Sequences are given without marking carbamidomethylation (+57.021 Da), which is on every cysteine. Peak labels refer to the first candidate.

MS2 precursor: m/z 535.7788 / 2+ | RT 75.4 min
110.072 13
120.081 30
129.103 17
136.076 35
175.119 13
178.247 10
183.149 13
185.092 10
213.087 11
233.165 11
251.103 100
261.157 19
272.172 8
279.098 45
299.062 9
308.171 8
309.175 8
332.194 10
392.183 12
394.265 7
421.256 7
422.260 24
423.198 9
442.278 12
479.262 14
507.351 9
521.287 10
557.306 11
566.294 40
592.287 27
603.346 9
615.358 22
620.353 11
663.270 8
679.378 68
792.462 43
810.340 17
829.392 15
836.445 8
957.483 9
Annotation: 261.16 is y2 +NK; 332.19 is y3 +A; 479.26 is y4 +F; 566.29 is y5 +S; 679.38 is y6 +L; 792.46 is y7 +I; 279.10 is b2 +DY; 392.18 is b3 +I; 129.10 is y1-H2O; 251.10 is a2; 120.08 is immonium F; 136.08 is immonium Y
Match: DYILSFANK (confidence 99%)
Mods: none; Formula: C50H75N11O15; Calculated mass: 1069.5444 Da; Precursor error: -1.3 ppm; Share of listed intensity explained: 57%; Bonds covered: 6 of 8; Neutral mass: 1069.543 Da

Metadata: Species of origin: Moorella thermoacetica ATCC 39073. Digest: trypsin. Acquired on Orbitrap Fusion Lumos with HCD.